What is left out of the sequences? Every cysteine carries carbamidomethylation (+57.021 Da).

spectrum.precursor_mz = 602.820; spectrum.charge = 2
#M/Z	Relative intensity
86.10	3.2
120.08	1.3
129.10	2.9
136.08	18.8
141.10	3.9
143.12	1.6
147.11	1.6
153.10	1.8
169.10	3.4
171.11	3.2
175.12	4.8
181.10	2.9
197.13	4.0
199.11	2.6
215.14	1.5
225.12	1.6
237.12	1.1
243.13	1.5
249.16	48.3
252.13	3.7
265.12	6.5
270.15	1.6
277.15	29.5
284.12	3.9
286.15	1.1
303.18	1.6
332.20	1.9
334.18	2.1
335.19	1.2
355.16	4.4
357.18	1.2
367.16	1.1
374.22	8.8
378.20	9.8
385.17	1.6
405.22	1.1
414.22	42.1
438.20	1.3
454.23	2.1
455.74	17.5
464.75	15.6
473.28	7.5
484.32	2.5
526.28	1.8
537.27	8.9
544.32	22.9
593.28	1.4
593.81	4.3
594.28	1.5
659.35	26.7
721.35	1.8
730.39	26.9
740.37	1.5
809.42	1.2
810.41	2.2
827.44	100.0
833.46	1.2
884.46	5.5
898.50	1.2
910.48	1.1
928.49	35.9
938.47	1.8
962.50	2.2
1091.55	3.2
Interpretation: LYTPADAVAQR - 99%
Mods: none
Matched intensity: 92%
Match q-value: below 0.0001
Taxon: Pisum sativum
Neutral mass: 1203.625 Da
Annotated peaks: 827.44: y8 | 249.16: a2 | 414.22: y8 2+ | 928.49: y9 | 277.15: b2 | 730.39: y7 | 659.35: y6 | 544.32: y5 | 136.08: imm(Y) | 455.74: y9-H2O 2+ | 464.75: y9 2+ | 378.20: b3 | 537.27: y10-H2O 2+ | 374.22: y3 | 473.28: y4 | 265.12: internal YT | 884.46: b9-H2O | 175.12: y1 | 355.16: internal PADA | 593.81: precursor-H2O 2+ | 141.10: internal PA-CO | 284.12: internal PAD | 252.13: internal TPA-H2O | 169.10: internal PA | 86.10: imm(L/I) | 1091.55: y10 | 171.11: internal AV | 181.10: internal TP-H2O | 199.11: internal TP | 810.41: y8-NH3 | 454.23: internal PADAV | 303.18: y2 | 270.15: internal TPA | 143.12: internal AV-CO | 385.17: internal TPAD | 357.18: y3-NH3 | 286.15: y2-NH3 | 237.12: internal YT-CO | 910.48: y9-H2O | 405.22: y8-H2O 2+

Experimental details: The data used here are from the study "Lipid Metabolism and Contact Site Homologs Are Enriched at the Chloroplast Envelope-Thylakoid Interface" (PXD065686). The sample was sourced from Lathyrus oleraceus. Experimental condition: material: chloroplast membrane fraction; extract: sucrose gradient membrane fraction, in-gel tryptic digest. The peptides come from proteins digested with trypsin. Run on Orbitrap Eclipse.